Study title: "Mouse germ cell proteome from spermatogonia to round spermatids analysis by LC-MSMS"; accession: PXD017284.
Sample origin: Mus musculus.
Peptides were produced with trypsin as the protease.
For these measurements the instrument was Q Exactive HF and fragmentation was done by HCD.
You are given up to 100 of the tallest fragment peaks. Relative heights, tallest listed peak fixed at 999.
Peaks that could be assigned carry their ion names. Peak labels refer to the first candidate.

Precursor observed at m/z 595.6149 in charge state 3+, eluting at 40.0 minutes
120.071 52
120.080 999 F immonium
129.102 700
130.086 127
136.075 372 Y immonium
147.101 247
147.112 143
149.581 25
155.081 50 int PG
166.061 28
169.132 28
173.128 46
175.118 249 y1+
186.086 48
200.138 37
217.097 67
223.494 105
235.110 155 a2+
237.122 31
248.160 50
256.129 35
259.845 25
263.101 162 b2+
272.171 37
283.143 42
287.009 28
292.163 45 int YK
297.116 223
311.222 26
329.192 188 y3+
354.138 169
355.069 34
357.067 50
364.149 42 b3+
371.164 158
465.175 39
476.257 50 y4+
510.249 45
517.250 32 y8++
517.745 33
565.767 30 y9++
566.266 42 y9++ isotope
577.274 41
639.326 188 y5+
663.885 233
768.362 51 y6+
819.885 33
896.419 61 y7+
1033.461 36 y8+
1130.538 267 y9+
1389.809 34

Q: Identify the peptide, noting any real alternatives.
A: FDTYKPHQEYFPGR
Estimated probability: 99%
Close rivals: n/a

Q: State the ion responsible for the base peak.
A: You are looking at F immonium at m/z 120.080, which corresponds to the immonium ion of phenylalanine.